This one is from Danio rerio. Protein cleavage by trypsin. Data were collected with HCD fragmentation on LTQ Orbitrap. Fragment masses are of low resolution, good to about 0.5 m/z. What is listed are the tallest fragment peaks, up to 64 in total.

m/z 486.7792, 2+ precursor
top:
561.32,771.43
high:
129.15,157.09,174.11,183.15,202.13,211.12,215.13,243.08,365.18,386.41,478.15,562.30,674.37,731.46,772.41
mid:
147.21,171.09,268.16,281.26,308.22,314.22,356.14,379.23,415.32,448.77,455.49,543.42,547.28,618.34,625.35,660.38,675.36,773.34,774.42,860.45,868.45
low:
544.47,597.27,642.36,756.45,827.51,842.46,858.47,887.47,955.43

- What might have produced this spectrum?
  1) NSPLPVAFK: 99%

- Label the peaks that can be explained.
  147.21 -> y1, 365.18 -> y3, 561.32 -> y5, 281.26 -> y5^2, 674.37 -> y6, 771.43 -> y7, 386.41 -> y7^2, 858.47 -> y8, 202.13 -> b2, 129.15 -> y1-18, 174.11 -> a2, 562.30 -> y5 M+1, 772.41 -> y7 M+1

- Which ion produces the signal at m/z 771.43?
  That peak, m/z 771.43, is y7: the last 7 residues (PLPVAFK), charge 1+.